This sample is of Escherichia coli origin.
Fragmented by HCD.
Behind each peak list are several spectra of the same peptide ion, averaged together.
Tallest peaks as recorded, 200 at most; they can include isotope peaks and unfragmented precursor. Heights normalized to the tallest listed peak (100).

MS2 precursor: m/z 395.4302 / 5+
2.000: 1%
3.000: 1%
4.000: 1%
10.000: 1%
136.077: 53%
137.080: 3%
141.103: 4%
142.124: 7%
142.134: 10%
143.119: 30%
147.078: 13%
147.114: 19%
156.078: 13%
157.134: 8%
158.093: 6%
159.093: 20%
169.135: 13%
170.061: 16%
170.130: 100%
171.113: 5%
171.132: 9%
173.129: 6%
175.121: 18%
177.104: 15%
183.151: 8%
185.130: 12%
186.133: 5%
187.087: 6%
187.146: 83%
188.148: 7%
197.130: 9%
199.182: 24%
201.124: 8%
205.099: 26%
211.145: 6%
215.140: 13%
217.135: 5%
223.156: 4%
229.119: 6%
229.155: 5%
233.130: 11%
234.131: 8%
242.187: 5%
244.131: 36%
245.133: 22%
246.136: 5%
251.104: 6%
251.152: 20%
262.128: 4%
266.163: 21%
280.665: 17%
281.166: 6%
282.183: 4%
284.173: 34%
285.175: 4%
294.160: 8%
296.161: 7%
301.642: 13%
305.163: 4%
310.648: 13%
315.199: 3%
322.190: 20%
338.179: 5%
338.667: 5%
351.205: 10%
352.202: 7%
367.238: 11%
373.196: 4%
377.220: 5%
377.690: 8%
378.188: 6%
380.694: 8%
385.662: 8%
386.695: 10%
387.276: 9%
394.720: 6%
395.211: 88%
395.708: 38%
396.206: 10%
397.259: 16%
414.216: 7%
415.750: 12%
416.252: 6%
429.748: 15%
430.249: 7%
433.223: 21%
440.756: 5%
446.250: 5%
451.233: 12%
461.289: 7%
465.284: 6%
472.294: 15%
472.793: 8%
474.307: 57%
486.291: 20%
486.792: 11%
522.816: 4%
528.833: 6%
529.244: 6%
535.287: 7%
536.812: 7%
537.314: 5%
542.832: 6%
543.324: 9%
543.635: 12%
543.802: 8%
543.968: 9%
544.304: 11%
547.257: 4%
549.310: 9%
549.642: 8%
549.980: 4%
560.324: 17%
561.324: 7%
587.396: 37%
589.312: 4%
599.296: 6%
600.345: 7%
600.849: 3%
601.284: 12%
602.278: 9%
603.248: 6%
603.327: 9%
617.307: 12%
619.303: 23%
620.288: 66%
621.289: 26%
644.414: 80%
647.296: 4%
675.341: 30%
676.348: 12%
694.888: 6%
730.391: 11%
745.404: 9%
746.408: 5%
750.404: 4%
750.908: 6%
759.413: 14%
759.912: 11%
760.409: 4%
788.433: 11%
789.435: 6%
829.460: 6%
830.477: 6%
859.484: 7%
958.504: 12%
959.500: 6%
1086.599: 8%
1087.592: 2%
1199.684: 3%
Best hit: TIIKESRPFILDYLHK
Match confidence: 0.99
Lower-ranked matches: none close
Modified residues: none
Molecular formula: C93H149N23O24
Calculated monoisotopic mass: 1972.1146 Da
Intensity explained: 24%
Cleavages seen: 11 of 15
Protein match: Oxygen-insensitive NADPH nitroreductase (nfsA, P17117)
Protein positions: 219-234
Protein's organism: Escherichia coli
Order taken from the database: T1-I2, S6-F9
Assigned peaks: y1 (147.11), y2 (284.17), y3 (397.26), y4 (560.32), y4^2+ (280.67), y5 (675.34), y5^2+ (338.18), y6 (788.43), y11^2+ (694.89), y12^2+ (759.41), y13^3+ (549.31), b2 (215.14), b9^2+ (536.81), y2-H2O (266.16), y12-H2O^2+ (750.40), y12-NH3^2+ (750.91), b2-H2O (197.13), a2 (187.15), internal YLH (414.22), internal DYLH (529.24), immonium Y (136.08), immonium Y iso1 (137.08), a2 iso1 (188.15), y4^2+ iso1 (281.17), y2 iso1 (285.18), b9^2+ iso1 (537.31), y13^3+ iso1 (549.64), y13^3+ iso2 (549.98), y4 iso1 (561.32), y5 iso1 (676.35), y12^2+ iso1 (759.91), y12^2+ iso2 (760.41), y6 iso1 (789.44)